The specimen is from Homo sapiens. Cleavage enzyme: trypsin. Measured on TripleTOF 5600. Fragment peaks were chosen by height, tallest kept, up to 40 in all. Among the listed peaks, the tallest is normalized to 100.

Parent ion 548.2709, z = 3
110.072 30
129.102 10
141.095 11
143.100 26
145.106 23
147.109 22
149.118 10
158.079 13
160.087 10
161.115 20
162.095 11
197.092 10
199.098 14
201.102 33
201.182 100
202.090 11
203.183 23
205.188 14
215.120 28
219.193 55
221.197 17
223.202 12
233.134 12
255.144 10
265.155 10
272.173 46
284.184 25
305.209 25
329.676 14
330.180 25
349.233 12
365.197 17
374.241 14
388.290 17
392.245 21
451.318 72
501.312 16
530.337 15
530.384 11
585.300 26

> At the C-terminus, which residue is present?
The residue is arginine (R).

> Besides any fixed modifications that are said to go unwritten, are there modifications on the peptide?
Yes. To be listed: an iTRAQ 8-plex tag on the N-terminus.

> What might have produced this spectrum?
(+304.21)-SHEAEAEPSEPR, confident, 99%

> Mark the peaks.
imm. H (110.07), y2-NH3+ (255.14), b2++ (265.16), y2+ (272.17), b3++ (329.68), b4++ (365.20), b1+ (392.25), a2+ (501.31), y5+ (585.30)

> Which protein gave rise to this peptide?
Protein MANBAL (MANBAL, Q9NQG1), residues 47 to 58.